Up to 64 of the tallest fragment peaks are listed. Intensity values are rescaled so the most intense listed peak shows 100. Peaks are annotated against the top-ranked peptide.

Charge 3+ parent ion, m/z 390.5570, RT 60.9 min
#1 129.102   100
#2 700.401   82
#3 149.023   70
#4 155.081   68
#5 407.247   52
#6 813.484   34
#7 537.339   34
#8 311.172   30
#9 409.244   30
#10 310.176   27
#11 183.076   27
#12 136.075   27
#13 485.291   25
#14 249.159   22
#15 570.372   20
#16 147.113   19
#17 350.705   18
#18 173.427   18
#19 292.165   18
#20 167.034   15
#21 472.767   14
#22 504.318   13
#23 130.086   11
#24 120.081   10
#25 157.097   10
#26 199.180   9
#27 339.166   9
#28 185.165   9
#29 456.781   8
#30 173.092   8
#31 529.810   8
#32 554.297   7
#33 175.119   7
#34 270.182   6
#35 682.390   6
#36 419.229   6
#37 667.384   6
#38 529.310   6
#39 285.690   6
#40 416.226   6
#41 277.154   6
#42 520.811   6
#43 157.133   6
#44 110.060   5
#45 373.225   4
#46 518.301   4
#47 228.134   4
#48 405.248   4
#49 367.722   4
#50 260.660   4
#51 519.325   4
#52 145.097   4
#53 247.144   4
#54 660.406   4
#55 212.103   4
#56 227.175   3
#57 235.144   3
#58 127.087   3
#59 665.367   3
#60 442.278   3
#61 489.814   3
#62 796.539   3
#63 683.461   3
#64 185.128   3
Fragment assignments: 129.10 [y1-H2O+]; 130.09 [y1-NH3+]; 136.08 [imm Y]; 147.11 [y1+]; 157.10 [internal GV]; 173.09 [a2+]; 183.08 [b2-H2O+]; 228.13 [internal AGV]; 249.16 [internal IY-CO]; 260.66 [y4-NH3++]; 270.18 [internal GVI]; 277.15 [internal IY]; 292.17 [y2-H2O+]; 310.18 [y2+]; 339.17 [b4-H2O+]; 350.71 [y5++]; 405.25 [internal IYK]; 407.25 [y6++]; 409.24 [y3+]; 456.78 [y7++]; 485.29 [y8++]; 504.32 [internal VIYK]; 519.33 [y4-H2O+]; 520.81 [y9++]; 537.34 [y4+]; 554.30 [internal YKVY]; 700.40 [y5+]; 813.48 [y6+]
Top hit: EAGVIYKVYK
Certainty: 99%
Molecular formula: C56H88N12O15
Precursor error: -0.0 ppm
Explained intensity: 62%
Backbone bonds with an ion: 9 of 9
Source protein: Large ribosomal subunit protein uL10 (rplJ, C0DBQ7)
Observed mass: 1168.649 Da
Stretches of unproven order: none

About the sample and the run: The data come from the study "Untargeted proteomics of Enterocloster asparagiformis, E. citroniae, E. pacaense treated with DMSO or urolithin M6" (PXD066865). Proteins were proteolysed with trypsin. These spectra were measured on Orbitrap Fusion.